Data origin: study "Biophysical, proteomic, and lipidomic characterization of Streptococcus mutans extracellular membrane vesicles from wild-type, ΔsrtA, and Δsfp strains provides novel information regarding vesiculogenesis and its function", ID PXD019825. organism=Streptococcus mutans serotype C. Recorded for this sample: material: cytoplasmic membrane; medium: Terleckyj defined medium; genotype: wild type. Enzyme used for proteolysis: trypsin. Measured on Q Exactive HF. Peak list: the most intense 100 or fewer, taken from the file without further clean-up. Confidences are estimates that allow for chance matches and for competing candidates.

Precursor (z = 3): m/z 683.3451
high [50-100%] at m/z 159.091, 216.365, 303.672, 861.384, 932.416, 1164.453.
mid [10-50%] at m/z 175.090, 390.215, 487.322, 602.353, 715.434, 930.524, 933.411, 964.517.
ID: SRMQTQEAWSQIDVQLK, 90%
Mods: none; Explained intensity: 56%; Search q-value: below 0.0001; Species: Streptococcus mutans; Measured neutral mass: 2047.013 Da; Stretches of unproven order: S1-E7, S10-Q11, V14-K17
Assigned peaks:
Imm-W 159.09
b8 932.42
b7 861.38
y5 602.35
y8 930.52
y6 715.43
b8 isotope 933.41
y4 487.32